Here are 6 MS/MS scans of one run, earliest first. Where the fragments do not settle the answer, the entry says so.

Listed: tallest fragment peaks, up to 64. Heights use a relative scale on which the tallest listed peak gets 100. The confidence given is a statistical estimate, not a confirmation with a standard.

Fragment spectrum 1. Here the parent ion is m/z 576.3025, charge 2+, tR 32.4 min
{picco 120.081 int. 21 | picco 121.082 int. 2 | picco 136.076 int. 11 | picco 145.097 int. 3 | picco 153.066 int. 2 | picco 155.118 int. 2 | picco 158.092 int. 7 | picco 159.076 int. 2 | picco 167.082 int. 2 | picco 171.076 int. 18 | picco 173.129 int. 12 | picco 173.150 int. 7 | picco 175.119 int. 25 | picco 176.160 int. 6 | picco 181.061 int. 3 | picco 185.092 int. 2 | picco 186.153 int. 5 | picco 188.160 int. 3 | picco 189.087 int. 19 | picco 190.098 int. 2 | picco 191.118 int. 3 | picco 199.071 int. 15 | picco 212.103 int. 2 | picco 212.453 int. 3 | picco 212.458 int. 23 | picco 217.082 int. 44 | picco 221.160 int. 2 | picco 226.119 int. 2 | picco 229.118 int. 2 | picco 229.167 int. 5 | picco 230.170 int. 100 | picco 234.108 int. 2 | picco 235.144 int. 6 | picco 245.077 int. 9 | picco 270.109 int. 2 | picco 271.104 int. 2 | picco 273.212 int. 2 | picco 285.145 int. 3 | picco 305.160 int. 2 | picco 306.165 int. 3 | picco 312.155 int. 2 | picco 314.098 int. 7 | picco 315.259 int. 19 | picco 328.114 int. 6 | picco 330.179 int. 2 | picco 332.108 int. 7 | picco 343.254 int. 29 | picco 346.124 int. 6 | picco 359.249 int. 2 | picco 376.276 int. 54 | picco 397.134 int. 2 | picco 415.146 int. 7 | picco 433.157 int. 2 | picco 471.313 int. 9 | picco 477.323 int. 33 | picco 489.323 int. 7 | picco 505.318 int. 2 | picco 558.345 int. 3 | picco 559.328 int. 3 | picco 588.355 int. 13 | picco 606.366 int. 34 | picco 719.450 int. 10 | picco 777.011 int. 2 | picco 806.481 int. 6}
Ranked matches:
1. TDESIETK(tmt) 0.99
Annotation:
| m/z | ion |
|---|---|
| 189.09 | a2 |
| 199.07 | b2-H2O |
| 217.08 | b2 |
| 230.17 | tag ion |
| 314.10 | internal DES-H2O |
| 328.11 | b3-H2O |
| 332.11 | internal DES |
| 346.12 | b3 |
| 359.25 | y1-NH3 |
| 376.28 | y1 |
| 415.15 | b4-H2O |
| 433.16 | b4 |
| 477.32 | y2 |
| 588.36 | y3-H2O |
| 606.37 | y3 |
| 719.45 | y4 |
| 806.48 | y5 |

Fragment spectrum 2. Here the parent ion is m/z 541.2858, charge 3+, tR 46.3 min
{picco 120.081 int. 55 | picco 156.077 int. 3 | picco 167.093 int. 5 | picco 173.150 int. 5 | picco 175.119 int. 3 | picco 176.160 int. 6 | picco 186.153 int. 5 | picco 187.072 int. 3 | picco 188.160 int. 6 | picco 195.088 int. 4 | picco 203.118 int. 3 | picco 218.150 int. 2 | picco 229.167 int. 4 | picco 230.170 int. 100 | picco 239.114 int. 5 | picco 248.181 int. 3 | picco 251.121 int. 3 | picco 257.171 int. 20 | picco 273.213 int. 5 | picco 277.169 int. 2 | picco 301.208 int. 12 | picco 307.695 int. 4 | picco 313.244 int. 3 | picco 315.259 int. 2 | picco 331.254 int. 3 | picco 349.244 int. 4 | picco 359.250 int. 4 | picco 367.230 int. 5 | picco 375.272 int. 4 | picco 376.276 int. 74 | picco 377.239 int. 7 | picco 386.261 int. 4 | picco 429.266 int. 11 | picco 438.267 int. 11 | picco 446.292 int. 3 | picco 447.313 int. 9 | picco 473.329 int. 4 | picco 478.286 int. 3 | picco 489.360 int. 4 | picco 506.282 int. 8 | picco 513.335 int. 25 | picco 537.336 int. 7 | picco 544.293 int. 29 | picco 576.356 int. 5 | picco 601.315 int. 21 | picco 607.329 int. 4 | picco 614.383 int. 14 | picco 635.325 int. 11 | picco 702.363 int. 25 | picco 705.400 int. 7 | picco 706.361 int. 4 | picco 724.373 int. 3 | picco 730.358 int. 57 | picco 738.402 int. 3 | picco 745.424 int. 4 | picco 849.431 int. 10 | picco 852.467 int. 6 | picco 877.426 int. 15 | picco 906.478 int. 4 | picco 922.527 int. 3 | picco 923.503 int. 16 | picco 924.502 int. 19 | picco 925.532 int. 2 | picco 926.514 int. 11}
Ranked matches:
1. (tmt)-AQN(deam)GEFMTHK(tmt) 0.99
Annotation:
| m/z | ion |
|---|---|
| 120.08 | immonium F |
| 187.07 | internal GE |
| 230.17 | tag ion |
| 239.11 | internal TH |
| 257.17 | y2(2+) |
| 273.21 | a1 |
| 301.21 | b1 |
| 307.70 | y3(2+) |
| 359.25 | y1-NH3 |
| 376.28 | y1 |
| 429.27 | b2 |
| 513.34 | y2 |
| 544.29 | b3 |
| 601.32 | b4 |
| 614.38 | y3 |
| 702.36 | a5 |
| 730.36 | b5 |
| 745.42 | y4 |
| 849.43 | a6 |
| 877.43 | b6 |

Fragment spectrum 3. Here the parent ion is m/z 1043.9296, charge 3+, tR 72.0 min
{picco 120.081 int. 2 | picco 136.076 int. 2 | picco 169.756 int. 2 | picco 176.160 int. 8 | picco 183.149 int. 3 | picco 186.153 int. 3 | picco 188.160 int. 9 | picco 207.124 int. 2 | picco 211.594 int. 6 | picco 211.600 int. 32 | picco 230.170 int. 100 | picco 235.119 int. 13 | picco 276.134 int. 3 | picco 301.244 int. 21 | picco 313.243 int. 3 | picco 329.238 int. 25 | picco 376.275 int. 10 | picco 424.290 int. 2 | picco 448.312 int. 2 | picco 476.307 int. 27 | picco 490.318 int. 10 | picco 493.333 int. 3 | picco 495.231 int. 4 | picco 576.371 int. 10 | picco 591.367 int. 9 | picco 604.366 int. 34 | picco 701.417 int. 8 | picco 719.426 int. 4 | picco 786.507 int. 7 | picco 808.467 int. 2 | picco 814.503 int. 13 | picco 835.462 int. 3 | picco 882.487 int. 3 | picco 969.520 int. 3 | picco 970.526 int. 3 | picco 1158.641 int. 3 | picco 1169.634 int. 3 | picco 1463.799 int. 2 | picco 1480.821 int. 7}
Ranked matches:
1. (tmt)-VFQPLPHENK(tmt)PLTLSSYQTNK(tmt) with an M+1 precursor 0.95
Annotation:
| m/z | ion |
|---|---|
| 120.08 | immonium F |
| 136.08 | immonium Y |
| 207.12 | internal PH-CO |
| 230.17 | tag ion |
| 235.12 | internal PH |
| 276.13 | internal FQ |
| 301.24 | a1 |
| 329.24 | b1 |
| 376.28 | y1 |
| 448.31 | a2 |
| 476.31 | b2 |
| 490.32 | y2 |
| 576.37 | a3 |
| 591.37 | y3 |
| 604.37 | b3 |
| 701.42 | b4 |
| 719.43 | y4 |
| 786.51 | a5 |
| 814.50 | b5 |
| 835.46 | internal PHENK(tmt) |
| 882.49 | y5 |
| 969.52 | y6 |
| 970.53 | y6 13C |
| 1169.63 | y8 |
| 1463.80 | y11-NH3 |
| 1480.82 | y11 |

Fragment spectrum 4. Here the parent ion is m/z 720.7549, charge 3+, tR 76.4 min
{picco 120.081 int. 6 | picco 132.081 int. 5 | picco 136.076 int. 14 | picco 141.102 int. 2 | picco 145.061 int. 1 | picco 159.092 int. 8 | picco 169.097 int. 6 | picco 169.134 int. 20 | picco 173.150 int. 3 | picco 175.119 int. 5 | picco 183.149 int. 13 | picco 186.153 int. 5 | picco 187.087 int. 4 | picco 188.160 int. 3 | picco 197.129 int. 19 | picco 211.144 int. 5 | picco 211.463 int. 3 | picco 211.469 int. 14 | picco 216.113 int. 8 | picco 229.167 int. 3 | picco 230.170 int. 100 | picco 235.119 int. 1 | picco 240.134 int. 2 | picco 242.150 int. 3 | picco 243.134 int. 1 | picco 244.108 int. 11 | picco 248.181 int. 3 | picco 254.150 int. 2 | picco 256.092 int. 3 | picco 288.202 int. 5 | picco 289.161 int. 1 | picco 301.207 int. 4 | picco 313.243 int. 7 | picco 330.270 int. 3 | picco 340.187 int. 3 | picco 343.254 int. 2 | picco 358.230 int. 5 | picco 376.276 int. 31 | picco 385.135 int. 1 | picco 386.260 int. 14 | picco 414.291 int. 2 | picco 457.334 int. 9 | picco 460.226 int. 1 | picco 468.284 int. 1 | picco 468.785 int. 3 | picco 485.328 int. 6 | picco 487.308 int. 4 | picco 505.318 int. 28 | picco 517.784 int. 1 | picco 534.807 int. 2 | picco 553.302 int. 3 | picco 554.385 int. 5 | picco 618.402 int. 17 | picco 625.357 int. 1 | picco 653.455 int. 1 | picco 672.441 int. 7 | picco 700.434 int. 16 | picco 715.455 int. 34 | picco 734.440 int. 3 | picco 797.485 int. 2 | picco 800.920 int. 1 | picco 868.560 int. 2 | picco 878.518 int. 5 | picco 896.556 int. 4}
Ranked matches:
1. GWVK(tmt)PVIGSEYPLEK(tmt) 0.99
Annotation:
| m/z | ion |
|---|---|
| 136.08 | immonium Y |
| 159.09 | immonium W |
| 216.11 | a2 |
| 230.17 | tag ion |
| 244.11 | b2 |
| 340.19 | internal PLE |
| 358.23 | y4(2+) |
| 376.28 | y1 |
| 487.31 | y2-H2O |
| 505.32 | y2 |
| 554.39 | internal VK(tmt)P |
| 618.40 | y3 |
| 653.46 | internal VK(tmt)PV |
| 672.44 | a4 |
| 700.43 | b4 |
| 715.46 | y4 |
| 797.49 | b5 |
| 868.56 | a6 |
| 878.52 | y5 |
| 896.56 | b6 |

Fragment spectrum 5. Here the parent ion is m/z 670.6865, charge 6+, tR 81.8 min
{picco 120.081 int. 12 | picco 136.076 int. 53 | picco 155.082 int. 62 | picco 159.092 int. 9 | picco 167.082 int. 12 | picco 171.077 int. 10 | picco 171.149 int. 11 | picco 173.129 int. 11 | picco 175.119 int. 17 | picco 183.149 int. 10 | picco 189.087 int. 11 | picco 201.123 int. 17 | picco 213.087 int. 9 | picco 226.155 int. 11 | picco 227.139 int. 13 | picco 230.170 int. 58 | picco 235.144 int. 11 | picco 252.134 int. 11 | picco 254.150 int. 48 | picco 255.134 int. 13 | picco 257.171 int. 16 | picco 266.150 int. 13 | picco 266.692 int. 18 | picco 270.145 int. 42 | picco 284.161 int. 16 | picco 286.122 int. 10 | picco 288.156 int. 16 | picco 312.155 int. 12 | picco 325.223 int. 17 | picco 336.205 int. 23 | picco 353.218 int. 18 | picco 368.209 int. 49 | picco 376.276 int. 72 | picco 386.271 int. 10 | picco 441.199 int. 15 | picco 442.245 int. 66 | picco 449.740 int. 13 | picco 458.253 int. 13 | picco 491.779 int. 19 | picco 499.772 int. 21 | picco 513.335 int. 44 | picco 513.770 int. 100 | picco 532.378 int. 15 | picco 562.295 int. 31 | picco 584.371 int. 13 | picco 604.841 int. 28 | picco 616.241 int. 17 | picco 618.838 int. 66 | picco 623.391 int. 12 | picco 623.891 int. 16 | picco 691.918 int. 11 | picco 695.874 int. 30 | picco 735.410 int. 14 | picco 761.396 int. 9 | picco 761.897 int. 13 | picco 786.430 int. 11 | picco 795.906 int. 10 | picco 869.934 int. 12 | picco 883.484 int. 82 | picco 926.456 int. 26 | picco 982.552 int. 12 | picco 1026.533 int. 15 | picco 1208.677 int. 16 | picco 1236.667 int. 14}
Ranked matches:
1. (tmt)-RPHDYQPLPGMSENPSVYVPGVVSTVVPDSAHK(tmt) with an M+1 precursor 0.95
Annotation:
| m/z | ion |
|---|---|
| 136.08 | immonium Y |
| 155.08 | internal PG |
| 171.08 | internal ST-H2O |
| 173.13 | internal TV-CO |
| 189.09 | internal ST |
| 201.12 | internal TV |
| 213.09 | internal PD |
| 230.17 | tag ion |
| 254.15 | internal VPG |
| 257.17 | y2(2+) |
| 266.15 | internal PSV-H2O |
| 270.15 | internal VST-H2O |
| 284.16 | internal PSV |
| 286.12 | internal PGM |
| 288.16 | internal VST |
| 312.16 | internal VPD |
| 336.21 | y4(2+) |
| 353.22 | internal VPGV |
| 368.21 | b4(2+) |
| 376.28 | y1 |
| 386.27 | b1 |
| 442.25 | y6(2+) |
| 449.74 | b5(2+) |
| 491.78 | y7(2+) |
| 513.34 | y2 |
| 513.77 | b6(2+) |
| 562.30 | b7(2+) |
| 584.37 | y3 |
| 616.24 | internal PGMSEN |
| 618.84 | b8(2+) |
| 695.87 | b10(2+) |
| 735.41 | b4 |
| 761.40 | b11(2+) |
| 761.90 | b11(2+) 13C |
| 786.43 | y5 |
| 795.91 | b12-H2O(2+) |
| 883.48 | y6 |
| 926.46 | b14(2+) |
| 982.55 | y7 |
| 1026.53 | b6 |
| 1208.68 | a8 |
| 1236.67 | b8 |

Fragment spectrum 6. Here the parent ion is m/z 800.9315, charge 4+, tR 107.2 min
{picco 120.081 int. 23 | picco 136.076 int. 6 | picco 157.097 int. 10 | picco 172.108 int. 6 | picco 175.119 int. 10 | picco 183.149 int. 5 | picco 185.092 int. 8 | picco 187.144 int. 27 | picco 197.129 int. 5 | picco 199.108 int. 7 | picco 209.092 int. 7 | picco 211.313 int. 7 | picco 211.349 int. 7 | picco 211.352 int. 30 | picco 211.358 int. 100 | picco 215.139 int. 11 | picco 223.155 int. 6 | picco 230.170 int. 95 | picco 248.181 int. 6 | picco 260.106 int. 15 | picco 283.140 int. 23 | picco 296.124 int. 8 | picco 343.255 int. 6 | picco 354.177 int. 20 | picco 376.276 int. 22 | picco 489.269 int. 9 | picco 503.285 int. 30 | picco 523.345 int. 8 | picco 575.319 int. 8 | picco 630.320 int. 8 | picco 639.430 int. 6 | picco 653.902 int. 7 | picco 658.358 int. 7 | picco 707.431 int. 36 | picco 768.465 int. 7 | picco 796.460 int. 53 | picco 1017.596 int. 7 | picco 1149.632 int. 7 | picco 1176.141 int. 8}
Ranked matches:
1. (tmt)-LC(cam)PPVPGQALM(ox)GMVVSPPTPSEPSFK(tmt) with an M+3 precursor 0.45
2. (tmt)-LC(cam)PPVPGQALMGM(ox)VVSPPTPSEPSFK(tmt) with an M+3 precursor 0.40
Annotation for the first candidate:
| m/z | ion |
|---|---|
| 120.08 | immonium F |
| 230.17 | tag ion |
| 283.14 | internal PGQ |
| 343.26 | b1 |
| 354.18 | internal PGQA |
| 376.28 | y1 |
| 503.29 | b2 |
| 523.35 | y2 |
| 658.36 | y10(2+) |
| 707.43 | y4 |
| 768.47 | a5 |
| 796.46 | b5 |
| 1149.63 | b9 |

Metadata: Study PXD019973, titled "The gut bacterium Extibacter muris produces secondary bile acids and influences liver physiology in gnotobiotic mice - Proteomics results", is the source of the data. Sample species: Mus musculus. Recorded for this sample: material: liver. Enzyme used for proteolysis: trypsin. Mass spectrometer used: Q Exactive HF.